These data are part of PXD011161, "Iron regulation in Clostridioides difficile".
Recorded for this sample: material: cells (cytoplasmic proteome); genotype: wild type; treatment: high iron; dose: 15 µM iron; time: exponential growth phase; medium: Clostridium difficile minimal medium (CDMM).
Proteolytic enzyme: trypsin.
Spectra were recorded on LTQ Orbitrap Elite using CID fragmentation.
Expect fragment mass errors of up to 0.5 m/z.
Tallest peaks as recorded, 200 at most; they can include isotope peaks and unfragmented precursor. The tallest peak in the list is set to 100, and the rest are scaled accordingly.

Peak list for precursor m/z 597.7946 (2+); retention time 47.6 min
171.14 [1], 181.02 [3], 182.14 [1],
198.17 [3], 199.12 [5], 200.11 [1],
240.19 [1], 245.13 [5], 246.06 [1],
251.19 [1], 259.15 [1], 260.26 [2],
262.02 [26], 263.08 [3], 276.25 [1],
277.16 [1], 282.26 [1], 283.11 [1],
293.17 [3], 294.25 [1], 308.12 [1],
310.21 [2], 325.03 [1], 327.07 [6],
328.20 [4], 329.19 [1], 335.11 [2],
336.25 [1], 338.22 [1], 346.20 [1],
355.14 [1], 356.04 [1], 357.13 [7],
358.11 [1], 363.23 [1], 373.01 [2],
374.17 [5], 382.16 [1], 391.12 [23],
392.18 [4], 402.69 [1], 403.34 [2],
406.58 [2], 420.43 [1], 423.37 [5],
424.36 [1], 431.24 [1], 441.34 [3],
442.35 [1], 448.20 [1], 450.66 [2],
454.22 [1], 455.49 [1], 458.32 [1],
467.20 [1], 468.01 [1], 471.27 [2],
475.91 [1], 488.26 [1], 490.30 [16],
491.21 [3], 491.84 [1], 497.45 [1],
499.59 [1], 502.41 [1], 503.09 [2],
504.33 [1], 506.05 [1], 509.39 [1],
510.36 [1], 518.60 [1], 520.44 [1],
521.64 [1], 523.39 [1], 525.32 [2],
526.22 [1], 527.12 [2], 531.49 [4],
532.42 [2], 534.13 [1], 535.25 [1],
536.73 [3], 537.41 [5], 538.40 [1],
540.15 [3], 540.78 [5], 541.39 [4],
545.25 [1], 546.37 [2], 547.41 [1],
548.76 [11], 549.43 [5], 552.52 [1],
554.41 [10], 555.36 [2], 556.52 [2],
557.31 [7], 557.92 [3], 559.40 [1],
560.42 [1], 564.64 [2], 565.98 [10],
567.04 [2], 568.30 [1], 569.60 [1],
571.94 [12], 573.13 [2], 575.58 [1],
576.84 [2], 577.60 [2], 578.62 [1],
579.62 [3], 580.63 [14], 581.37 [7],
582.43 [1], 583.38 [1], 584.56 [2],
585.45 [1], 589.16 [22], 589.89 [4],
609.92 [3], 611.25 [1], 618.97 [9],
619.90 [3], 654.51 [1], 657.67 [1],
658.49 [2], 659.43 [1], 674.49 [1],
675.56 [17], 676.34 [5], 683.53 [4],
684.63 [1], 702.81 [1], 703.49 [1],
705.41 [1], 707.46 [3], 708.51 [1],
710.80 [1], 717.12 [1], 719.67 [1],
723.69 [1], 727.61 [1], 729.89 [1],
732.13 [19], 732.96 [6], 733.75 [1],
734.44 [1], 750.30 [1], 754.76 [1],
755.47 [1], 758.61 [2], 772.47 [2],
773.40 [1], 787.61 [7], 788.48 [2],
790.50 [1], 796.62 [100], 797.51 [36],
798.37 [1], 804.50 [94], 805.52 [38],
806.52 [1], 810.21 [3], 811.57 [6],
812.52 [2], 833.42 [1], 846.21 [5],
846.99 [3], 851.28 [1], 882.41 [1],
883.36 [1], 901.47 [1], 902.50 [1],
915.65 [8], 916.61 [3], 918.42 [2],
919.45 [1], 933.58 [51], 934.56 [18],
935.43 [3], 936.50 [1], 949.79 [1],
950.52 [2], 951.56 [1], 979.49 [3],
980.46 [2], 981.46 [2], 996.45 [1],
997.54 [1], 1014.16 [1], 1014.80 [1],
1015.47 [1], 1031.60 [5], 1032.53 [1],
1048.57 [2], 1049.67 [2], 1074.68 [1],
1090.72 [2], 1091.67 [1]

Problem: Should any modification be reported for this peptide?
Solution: Yes. To report: oxidation on M2.

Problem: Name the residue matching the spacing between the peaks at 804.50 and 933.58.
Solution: The two peaks differ by 129.08; this matches glutamate (E), residue mass 129.04.

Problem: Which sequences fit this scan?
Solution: NM[+15.9949]EPLGNYLK
ID confidence: 0.99

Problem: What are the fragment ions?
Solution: 245.13 is b(2)-NH3; 260.26 is y(2); 262.02 is b(2); 373.01 is b(3)-H2O; 374.17 is b(3)-NH3; 391.12 is b(3); 392.18 is b(3) isotope; 423.37 is y(3); 424.36 is y(3) isotope; 537.41 is y(4); 538.40 is y(4) isotope; 658.49 is b(6); 659.43 is b(6) isotope; 707.46 is y(6); 708.51 is y(6) isotope; 772.47 is b(7); 773.40 is b(7) isotope; 804.50 is y(7); 805.52 is y(7) isotope; 915.65 is y(8)-H2O; 933.58 is y(8); 934.56 is y(8) isotope; 1048.57 is b(9); 1049.67 is b(9) isotope

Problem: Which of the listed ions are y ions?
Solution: y2, y3, y4, y6, y7 and y8.